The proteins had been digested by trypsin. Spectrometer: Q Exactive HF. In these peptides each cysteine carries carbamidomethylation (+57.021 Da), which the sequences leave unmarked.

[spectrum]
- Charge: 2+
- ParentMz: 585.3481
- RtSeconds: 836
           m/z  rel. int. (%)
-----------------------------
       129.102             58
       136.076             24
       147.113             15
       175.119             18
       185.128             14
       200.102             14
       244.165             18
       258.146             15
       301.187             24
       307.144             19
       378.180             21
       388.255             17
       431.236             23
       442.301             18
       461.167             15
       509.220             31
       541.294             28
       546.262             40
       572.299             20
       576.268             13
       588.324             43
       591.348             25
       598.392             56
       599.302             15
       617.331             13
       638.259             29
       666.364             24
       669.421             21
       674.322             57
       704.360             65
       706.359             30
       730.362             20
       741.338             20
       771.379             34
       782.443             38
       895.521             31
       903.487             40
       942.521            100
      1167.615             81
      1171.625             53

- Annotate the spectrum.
  147.11 (y1 +K), 388.26 (y3 +LQ), 598.39 (y5 +PL), 669.42 (y6 +A), 942.52 (y9 +DAS), 572.30 (b6), 782.44 (b8 +PL), 895.52 (b9 +L), 129.10 (y1-H2O), 258.15 (y2-NH3)

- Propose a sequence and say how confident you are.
  1. KVDASAPLLQK (99%)

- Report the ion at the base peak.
  The ion at m/z 942.521 is y9, corresponding to the last 9 residues (DASAPLLQK), charge 1+.

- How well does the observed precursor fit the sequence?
  The calculated value is m/z 585.3481, and the resulting error is +0.1 ppm.